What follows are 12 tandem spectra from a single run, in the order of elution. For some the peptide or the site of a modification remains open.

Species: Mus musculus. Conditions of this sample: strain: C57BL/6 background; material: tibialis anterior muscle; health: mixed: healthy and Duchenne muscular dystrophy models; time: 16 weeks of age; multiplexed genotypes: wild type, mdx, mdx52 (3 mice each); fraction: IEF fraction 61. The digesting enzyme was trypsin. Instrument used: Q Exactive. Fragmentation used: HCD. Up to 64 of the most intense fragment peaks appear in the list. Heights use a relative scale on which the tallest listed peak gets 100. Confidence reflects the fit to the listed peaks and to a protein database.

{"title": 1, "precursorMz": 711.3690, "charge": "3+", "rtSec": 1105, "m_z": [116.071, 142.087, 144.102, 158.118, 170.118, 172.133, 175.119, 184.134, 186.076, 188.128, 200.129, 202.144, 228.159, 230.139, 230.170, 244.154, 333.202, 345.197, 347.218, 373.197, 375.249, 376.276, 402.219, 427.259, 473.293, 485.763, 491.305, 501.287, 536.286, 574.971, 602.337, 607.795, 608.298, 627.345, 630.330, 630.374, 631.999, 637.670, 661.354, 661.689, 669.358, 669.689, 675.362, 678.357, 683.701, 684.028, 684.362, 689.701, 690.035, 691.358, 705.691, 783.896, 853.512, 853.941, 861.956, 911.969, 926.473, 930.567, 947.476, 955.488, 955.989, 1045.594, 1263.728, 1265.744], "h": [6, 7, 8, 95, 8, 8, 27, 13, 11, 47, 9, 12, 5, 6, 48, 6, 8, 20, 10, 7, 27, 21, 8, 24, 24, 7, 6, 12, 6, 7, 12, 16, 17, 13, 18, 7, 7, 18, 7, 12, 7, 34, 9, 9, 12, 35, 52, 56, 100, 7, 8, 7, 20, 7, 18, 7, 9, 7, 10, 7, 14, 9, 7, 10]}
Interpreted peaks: {"175.119": "y1+", "853.512": "y5+", "427.259": "y5++", "627.345": "y8++", "345.197": "b1+", "402.219": "b2+", "501.287": "b3+", "630.330": "b4+", "669.358": "y9-NH3++", "473.293": "a3+", "602.337": "a4+", "689.701": "prec-CH4SO+++", "230.170": "whole tag", "690.035": "prec-CH4SO+++ isotope"}
What it could be:
1. [TMT6plex]-DGVEM[Oxidation]TREDSYK[TMT6plex]AR selected as M+1	0.99
PTMs: a TMT 6/10/11-plex tag on the N-terminus, oxidation on M5 and a TMT 6/10/11-plex tag on K12; Monoisotopic mass: 2130.0781 Da

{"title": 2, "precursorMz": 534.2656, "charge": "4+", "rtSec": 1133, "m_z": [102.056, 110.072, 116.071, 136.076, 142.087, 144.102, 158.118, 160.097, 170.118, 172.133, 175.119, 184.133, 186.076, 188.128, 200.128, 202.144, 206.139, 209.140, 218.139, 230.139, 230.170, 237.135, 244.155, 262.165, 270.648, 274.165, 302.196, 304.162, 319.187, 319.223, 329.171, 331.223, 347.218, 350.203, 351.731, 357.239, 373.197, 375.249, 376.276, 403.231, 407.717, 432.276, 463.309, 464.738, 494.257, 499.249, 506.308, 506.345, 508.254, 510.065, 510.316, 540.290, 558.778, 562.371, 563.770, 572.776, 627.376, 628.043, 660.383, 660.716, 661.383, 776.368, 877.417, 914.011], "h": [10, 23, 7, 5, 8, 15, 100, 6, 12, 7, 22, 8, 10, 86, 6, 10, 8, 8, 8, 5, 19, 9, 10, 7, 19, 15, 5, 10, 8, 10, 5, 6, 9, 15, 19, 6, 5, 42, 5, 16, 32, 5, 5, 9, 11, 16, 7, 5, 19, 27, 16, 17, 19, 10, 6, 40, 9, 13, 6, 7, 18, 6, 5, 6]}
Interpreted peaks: no assignments
What it could be: unassigned

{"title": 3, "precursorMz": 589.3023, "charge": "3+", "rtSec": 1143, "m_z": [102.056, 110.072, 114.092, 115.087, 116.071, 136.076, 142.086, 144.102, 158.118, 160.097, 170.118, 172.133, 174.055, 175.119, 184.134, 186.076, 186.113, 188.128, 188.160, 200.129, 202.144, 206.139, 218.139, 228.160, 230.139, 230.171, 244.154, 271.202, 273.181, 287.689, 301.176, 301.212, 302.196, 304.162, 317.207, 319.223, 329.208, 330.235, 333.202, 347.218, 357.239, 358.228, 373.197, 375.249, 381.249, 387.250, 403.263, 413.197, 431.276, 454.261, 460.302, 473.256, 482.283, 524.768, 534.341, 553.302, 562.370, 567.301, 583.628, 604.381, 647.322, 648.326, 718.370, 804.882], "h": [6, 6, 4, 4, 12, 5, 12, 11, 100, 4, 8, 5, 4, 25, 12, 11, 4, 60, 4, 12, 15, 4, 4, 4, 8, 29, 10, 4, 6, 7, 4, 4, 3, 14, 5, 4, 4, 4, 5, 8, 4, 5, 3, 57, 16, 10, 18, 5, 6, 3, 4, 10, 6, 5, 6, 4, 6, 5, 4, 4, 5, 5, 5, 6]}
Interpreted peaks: no assignments
What it could be: none found

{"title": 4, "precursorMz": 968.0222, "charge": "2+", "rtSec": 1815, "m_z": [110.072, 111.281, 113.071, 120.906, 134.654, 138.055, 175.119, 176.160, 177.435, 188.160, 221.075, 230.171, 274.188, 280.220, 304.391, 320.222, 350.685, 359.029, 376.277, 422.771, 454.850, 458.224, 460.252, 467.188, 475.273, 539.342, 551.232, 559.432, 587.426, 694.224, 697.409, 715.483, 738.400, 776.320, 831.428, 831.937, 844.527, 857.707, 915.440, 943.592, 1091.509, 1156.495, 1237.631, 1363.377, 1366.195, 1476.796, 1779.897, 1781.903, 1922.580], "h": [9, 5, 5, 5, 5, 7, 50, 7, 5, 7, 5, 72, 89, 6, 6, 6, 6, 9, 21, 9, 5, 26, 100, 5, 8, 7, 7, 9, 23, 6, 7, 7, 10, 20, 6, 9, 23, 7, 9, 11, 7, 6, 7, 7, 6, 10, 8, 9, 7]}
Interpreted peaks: {"175.119": "y1+", "274.188": "y2+", "460.252": "y4+", "1091.509": "y9+", "587.426": "b1+", "715.483": "b2+", "844.527": "b3+", "943.592": "b4+", "738.400": "b8++", "831.428": "b10++", "776.320": "y6-NH3+", "559.432": "a1+", "230.171": "whole tag", "831.937": "b10++ isotope"}
What it could be:
1. [TMT6plex]-K[TMT6plex]QEVQAW[Dioxidation]DGEVR	0.85
PTMs: a TMT 6/10/11-plex tag on the N-terminus, a TMT 6/10/11-plex tag on K1 and dioxidation on W7; Monoisotopic mass: 1934.0263 Da

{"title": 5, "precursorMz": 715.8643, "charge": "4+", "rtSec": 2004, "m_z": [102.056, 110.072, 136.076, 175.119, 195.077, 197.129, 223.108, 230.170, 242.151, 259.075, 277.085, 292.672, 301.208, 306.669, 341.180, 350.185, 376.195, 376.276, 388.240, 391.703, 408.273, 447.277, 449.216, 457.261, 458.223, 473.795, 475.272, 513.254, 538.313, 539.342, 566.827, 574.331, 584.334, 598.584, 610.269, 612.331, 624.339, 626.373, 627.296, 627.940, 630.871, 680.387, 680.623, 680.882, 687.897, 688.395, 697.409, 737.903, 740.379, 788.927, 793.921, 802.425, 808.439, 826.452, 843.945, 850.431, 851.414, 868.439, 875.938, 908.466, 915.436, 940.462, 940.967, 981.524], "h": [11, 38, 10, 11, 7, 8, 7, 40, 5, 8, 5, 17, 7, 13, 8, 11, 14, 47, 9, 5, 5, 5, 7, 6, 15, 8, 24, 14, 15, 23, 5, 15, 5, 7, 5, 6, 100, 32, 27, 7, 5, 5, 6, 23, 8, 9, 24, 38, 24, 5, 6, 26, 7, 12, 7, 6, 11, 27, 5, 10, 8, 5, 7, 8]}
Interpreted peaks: {"175.119": "y1+", "376.195": "y3+", "513.254": "y4+", "627.296": "y5+", "740.379": "y6+", "868.439": "y7+", "981.524": "y8+", "408.273": "b2++", "473.795": "b3++", "538.313": "b4++", "566.827": "b5++", "624.339": "b6++", "680.882": "b7++", "737.903": "b8++", "802.425": "b9++", "875.938": "b10++", "940.462": "b11++", "610.269": "y5-NH3+", "850.431": "y7-H2O+", "851.414": "y7-NH3+", "242.151": "IQ internal", "259.075": "EM[Oxidation]-H2O internal", "277.085": "EM[Oxidation] internal", "102.056": "immonium E", "110.072": "immonium H", "230.170": "whole tag", "940.967": "b11++ isotope"}
What it could be:
1. [TMT6plex]-K[TMT6plex]K[Succinyl]MEGDLNEM[Oxidation]EIQLNHSNR	0.90
PTMs: a TMT 6/10/11-plex tag on the N-terminus, a TMT 6/10/11-plex tag on K1, succinylation on K2 and oxidation on M10; Monoisotopic mass: 2859.4261 Da

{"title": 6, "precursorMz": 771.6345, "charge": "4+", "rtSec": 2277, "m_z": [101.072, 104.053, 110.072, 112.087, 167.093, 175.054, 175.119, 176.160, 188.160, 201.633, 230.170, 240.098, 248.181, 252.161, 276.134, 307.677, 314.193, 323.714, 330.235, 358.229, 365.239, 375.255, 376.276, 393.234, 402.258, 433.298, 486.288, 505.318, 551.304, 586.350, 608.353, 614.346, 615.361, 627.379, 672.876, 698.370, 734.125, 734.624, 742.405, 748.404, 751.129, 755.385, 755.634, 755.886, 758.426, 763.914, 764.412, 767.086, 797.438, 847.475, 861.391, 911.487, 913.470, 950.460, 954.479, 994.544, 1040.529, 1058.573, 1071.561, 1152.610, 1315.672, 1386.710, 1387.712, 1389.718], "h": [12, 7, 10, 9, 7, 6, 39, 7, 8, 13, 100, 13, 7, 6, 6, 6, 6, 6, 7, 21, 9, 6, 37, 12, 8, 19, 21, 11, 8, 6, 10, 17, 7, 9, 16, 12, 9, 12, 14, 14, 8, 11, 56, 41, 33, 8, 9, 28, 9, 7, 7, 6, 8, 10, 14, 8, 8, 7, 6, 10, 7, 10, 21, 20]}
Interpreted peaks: {"175.119": "y1+", "402.258": "y3+", "201.633": "y3++", "358.229": "b1+", "486.288": "b2+", "614.346": "b3+", "742.405": "b4+", "314.193": "y2-NH3+", "861.391": "y7-NH3+", "954.479": "b6-CH4SO+", "330.235": "a1+", "586.350": "a3+", "755.385": "prec-CH4SO++++", "101.072": "immonium Q", "104.053": "immonium M", "112.087": "immonium R-NH3", "230.170": "whole tag", "755.634": "prec-CH4SO++++ isotope", "755.886": "prec-CH4SO++++ 2nd isotope"}
What it could be:
1. [TMT6plex]-QQQQM[Oxidation]EQEK[TMT6plex]QELMASMEEARR selected as M+1	0.50
2. [TMT6plex]-QQQQMEQEK[TMT6plex]QELM[Oxidation]ASMEEARR selected as M+1	0.30
Too few site-determining ions to place the modification firmly.

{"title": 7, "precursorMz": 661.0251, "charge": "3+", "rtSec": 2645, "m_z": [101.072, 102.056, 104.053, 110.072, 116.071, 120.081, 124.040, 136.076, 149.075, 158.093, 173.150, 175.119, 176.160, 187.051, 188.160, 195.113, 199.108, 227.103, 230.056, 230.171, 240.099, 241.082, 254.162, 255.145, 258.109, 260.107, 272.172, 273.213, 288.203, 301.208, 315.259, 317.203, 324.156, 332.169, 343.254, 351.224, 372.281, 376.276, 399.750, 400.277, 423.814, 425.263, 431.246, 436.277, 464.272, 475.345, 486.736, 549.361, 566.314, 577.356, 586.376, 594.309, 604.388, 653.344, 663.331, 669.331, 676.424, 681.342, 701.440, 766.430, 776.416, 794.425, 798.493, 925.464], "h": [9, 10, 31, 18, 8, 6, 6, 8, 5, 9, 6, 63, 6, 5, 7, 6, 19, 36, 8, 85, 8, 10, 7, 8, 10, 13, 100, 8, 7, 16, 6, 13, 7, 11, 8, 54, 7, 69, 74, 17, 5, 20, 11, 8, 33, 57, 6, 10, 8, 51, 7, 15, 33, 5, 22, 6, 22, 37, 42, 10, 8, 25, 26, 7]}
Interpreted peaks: {"376.276": "y1+", "475.345": "y2+", "604.388": "y3+", "701.440": "y4+", "351.224": "y4++", "798.493": "y5+", "399.750": "y5++", "464.272": "y6++", "317.203": "b1+", "431.246": "b2+", "594.309": "b3+", "681.342": "b4+", "794.425": "b5+", "925.464": "b6+", "586.376": "y3-H2O+", "663.331": "b4-H2O+", "776.416": "b5-H2O+", "566.314": "a3+", "653.344": "a4+", "766.430": "a5+", "195.113": "PP internal", "199.108": "EP-CO internal", "227.103": "EP internal", "240.099": "QE-H2O internal", "258.109": "QE internal", "260.107": "MQ internal", "324.156": "EPP internal", "101.072": "immonium Q", "102.056": "immonium E", "104.053": "immonium M", "136.076": "immonium Y", "230.171": "whole tag"}
What it could be:
1. [TMT6plex]-SNYSIMQEPPEVK[TMT6plex] selected as M+1	0.99
PTMs: a TMT 6/10/11-plex tag on the N-terminus and a TMT 6/10/11-plex tag on K13; Monoisotopic mass: 1979.0440 Da

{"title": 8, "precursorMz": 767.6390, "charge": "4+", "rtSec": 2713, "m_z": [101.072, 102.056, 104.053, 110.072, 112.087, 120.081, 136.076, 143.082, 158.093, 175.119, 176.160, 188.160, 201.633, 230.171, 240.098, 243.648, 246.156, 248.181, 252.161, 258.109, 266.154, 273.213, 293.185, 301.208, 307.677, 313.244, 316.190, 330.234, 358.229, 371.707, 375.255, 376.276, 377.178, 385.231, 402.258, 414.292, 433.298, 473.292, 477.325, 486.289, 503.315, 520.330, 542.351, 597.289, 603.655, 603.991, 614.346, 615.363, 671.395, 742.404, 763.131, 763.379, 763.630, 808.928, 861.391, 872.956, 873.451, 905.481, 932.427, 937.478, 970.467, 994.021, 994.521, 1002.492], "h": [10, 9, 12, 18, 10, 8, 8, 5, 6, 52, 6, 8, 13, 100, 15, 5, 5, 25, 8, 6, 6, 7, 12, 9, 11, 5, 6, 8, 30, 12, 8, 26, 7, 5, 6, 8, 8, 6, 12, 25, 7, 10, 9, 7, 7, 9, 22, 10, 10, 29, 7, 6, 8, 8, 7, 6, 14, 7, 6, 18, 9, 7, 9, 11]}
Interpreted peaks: {"175.119": "y1+", "402.258": "y3+", "201.633": "y3++", "266.154": "y4++", "597.289": "y10++", "358.229": "b1+", "486.289": "b2+", "614.346": "b3+", "742.404": "b4+", "873.451": "b5+", "1002.492": "b6+", "808.928": "b9++", "872.956": "b10++", "937.478": "b11++", "994.021": "b12++", "158.093": "y1-NH3+", "385.231": "y3-NH3+", "861.391": "y7-NH3+", "932.427": "y8-NH3+", "330.234": "a1+", "763.131": "prec-NH3++++", "615.363": "QEK[TMT6plex] internal", "101.072": "immonium Q", "102.056": "immonium E", "104.053": "immonium M", "112.087": "immonium R-NH3", "230.171": "whole tag", "763.379": "prec-NH3++++ isotope", "763.630": "prec-NH3++++ 2nd isotope", "994.521": "b12++ isotope"}
What it could be:
1. [TMT6plex]-QQQQMEQEK[TMT6plex]QELMASMEEARR selected as M+1	0.99
PTMs: a TMT 6/10/11-plex tag on the N-terminus and a TMT 6/10/11-plex tag on K9; Monoisotopic mass: 3065.5098 Da

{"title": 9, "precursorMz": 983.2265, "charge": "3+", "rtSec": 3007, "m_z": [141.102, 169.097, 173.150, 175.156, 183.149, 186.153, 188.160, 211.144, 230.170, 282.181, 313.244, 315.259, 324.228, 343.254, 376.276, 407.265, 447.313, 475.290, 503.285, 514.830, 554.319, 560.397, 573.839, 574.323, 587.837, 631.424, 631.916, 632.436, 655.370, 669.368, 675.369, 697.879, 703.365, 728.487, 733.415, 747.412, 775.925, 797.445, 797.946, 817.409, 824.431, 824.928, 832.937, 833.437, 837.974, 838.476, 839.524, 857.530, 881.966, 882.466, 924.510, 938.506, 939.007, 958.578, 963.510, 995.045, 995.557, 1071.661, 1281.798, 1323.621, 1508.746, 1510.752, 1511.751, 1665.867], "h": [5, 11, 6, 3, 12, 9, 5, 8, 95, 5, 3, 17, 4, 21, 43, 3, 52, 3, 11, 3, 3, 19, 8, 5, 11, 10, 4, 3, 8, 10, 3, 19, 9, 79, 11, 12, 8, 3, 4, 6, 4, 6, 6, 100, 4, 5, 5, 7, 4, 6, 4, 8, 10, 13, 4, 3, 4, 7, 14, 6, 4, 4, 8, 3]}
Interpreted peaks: {"376.276": "y1+", "447.313": "y2+", "560.397": "y3+", "728.487": "y5+", "857.530": "y6+", "958.578": "y7+", "1071.661": "y8+", "1281.798": "y10+", "343.254": "b1+", "503.285": "b2+", "574.323": "b3+", "703.365": "b4+", "817.409": "b5+", "587.837": "b6++", "669.368": "b7++", "697.879": "b8++", "747.412": "b9++", "775.925": "b10++", "1665.867": "b11+", "833.437": "b11++", "881.966": "b12++", "938.506": "b13++", "995.045": "b14++", "839.524": "y6-H2O+", "824.431": "b11-H2O++", "824.928": "b11-NH3++", "315.259": "a1+", "475.290": "a2+", "675.369": "a4+", "141.102": "PA-CO internal", "169.097": "PA internal", "183.149": "PI-CO internal", "211.144": "PI internal", "282.181": "PAI internal", "324.228": "PIL internal", "554.319": "PILTE internal", "230.170": "whole tag", "882.466": "b12++ isotope", "939.007": "b13++ isotope"}
What it could be:
1. [TMT6plex]-IC[Carbamidomethyl]AENK[TMT6plex]YGVGDPILTEPAIAK[TMT6plex] selected as M+1	0.99
PTMs: a TMT 6/10/11-plex tag on the N-terminus, carbamidomethylation on C2, a TMT 6/10/11-plex tag on K6 and a TMT 6/10/11-plex tag on K21; Monoisotopic mass: 2945.6505 Da

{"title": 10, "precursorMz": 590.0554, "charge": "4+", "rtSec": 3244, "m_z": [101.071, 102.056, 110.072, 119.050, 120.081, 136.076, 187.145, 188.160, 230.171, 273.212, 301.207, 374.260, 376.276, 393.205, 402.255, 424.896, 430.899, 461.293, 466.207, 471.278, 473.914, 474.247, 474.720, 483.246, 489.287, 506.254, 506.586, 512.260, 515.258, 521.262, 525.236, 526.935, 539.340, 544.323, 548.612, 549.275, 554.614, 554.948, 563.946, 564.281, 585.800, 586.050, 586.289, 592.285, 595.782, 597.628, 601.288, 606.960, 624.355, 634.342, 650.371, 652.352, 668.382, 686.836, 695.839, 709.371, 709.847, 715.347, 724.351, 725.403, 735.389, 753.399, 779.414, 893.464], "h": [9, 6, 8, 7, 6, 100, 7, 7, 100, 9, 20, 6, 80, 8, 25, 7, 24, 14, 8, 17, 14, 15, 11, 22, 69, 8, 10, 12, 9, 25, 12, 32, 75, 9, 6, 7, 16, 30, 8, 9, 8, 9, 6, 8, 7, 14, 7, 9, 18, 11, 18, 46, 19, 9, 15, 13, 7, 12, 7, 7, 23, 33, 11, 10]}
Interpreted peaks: {"376.276": "y1+", "539.340": "y2+", "474.720": "y5++", "595.782": "y7++", "695.839": "y9++", "301.207": "b1+", "402.255": "b2+", "489.287": "b3+", "652.352": "b4+", "753.399": "b5+", "466.207": "y5-NH3++", "686.836": "y9-H2O++", "471.278": "b3-H2O+", "634.342": "b4-H2O+", "735.389": "b5-H2O+", "273.212": "a1+", "374.260": "a2+", "461.293": "a3+", "624.355": "a4+", "725.403": "a5+", "585.800": "prec-NH3++++", "101.071": "immonium Q", "102.056": "immonium E", "136.076": "immonium Y", "230.171": "whole tag", "586.050": "prec-NH3++++ isotope"}
What it could be:
1. [TMT6plex]-ATSYTITSLIENQEYK[TMT6plex] and a potassium ion in place of a proton (+37.956 Da), position not fixed by the fragments	0.90

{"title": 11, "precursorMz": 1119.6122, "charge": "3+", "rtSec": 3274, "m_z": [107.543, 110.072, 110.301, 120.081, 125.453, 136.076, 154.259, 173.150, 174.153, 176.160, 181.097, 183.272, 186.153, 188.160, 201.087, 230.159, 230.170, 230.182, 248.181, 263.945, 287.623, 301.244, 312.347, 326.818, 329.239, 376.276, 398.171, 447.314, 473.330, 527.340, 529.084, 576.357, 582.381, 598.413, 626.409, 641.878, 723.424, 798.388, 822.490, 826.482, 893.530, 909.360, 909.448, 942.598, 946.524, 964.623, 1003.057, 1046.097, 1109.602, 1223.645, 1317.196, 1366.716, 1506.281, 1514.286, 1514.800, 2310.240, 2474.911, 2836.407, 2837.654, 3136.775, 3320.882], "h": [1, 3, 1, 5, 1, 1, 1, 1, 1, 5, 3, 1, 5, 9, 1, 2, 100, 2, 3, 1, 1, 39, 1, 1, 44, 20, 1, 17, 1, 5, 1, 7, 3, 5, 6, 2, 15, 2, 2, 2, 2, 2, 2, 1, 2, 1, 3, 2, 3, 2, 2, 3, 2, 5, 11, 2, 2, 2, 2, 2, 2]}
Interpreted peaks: {"376.276": "y1+", "447.314": "y2+", "576.357": "y3+", "723.424": "y4+", "822.490": "y5+", "893.530": "y6+", "1109.602": "y8+", "1514.286": "y27++", "329.239": "b1+", "527.340": "b3+", "626.409": "b4+", "1003.057": "b18++", "1317.196": "b24++", "1223.645": "b22-NH3++", "301.244": "a1+", "598.413": "a4+", "201.087": "EA internal", "120.081": "immonium F", "230.170": "whole tag", "1514.800": "y27++ isotope"}
What it could be:
1. [TMT6plex]-VPTVPPRPGSSLSGSIENLESEAVFEAK[TMT6plex] selected as M+1	0.90
PTMs: a TMT 6/10/11-plex tag on the N-terminus and a TMT 6/10/11-plex tag on K28; Monoisotopic mass: 3354.8077 Da

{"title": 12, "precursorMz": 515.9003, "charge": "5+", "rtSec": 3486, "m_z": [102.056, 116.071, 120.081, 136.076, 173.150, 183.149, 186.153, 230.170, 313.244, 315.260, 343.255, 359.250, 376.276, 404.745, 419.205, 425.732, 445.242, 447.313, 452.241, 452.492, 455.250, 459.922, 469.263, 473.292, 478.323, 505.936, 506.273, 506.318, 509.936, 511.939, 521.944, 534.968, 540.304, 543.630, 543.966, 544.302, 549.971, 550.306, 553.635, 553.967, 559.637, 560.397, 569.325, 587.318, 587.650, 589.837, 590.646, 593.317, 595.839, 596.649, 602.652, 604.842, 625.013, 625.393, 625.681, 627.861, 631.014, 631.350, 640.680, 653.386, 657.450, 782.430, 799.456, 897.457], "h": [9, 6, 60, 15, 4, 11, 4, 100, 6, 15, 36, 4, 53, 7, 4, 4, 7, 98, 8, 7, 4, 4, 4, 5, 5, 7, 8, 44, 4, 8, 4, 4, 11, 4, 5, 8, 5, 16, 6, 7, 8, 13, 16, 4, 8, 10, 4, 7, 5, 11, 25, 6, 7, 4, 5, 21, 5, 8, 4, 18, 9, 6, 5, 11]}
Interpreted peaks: {"376.276": "y1+", "447.313": "y2+", "560.397": "y3+", "657.450": "y4+", "469.263": "y6++", "569.325": "y8++", "604.842": "y9++", "343.255": "b1+", "506.318": "b2+", "653.386": "b3+", "782.430": "b4+", "897.457": "b5+", "627.861": "b6++", "359.250": "y1-NH3+", "595.839": "y9-H2O++", "315.260": "a1+", "478.323": "a2+", "625.393": "a3+", "473.292": "DK[TMT6plex] internal", "102.056": "immonium E", "120.081": "immonium F", "136.076": "immonium Y", "230.170": "whole tag"}
What it could be:
1. [TMT6plex]-IYFEDK[TMT6plex]IASLEIPLAK[TMT6plex] + a calcium ion in place of two protons (+37.947 Da) (site open)	0.90